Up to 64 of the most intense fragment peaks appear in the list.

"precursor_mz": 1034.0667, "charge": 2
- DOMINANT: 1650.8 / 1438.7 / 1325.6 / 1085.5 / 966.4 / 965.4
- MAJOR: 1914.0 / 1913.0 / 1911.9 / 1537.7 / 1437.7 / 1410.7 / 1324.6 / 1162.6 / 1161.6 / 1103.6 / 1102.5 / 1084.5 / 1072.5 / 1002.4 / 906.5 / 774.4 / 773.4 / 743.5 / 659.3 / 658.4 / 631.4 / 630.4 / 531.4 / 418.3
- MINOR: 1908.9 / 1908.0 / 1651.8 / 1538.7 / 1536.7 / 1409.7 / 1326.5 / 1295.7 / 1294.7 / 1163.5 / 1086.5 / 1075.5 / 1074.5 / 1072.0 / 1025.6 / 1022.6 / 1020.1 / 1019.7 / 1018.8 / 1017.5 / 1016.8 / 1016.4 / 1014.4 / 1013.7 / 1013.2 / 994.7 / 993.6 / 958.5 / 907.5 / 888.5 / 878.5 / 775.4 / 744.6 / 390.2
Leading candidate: [TMTpro]-LLVLYSGEDDELLQR
Confidence: very strong, 99%
Chemical formula: C86[13C]7H152N20[15N]2O30
Monoisotopic mass: 2066.1220 Da
Error: -1.5 ppm
Share of listed intensity explained: 30%
Bond coverage: 10 of 14
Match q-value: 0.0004
Protein's organism: Homo sapiens
Measured neutral mass: 2066.119 Da
Order not shown by the fragments: E11-R15
Matched peaks:
- 390.2: a1
- 418.3: b1
- 531.4: b2
- 630.4: b3
- 658.4: y5
- 743.5: b4
- 744.6: b4 isotope
- 773.4: y6
- 878.5: a5
- 888.5: y7
- 906.5: b5
- 993.6: b6
- 1017.5: y8
- 1074.5: y9
- 1075.5: y9 isotope
- 1161.6: y10
- 1294.7: b9
- 1324.6: y11
- 1409.7: b10
- 1437.7: y12
- 1536.7: y13

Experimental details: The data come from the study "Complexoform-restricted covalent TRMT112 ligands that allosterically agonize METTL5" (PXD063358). The material is from Homo sapiens. Conditions of this sample: strain: Ramos; material: cells; extract: streptavidin enrichment of probe-labelled proteins (protein-directed ABPP); method: TMT multiplex, MS3, Orbitrap; multiplexed conditions: DMSO or competitors FWG-1A, FWG-1B, FWG-2A, FWG-2B (50 µM, 3 h) followed by alkyne probes FWG-3A, FWG-3B, FWG-4A, FWG-4B (10 µM, 1 h); fraction: 07. Digestion enzyme: trypsin. Fragmentation = CID. Fragment masses are of low resolution, good to about 0.5 m/z.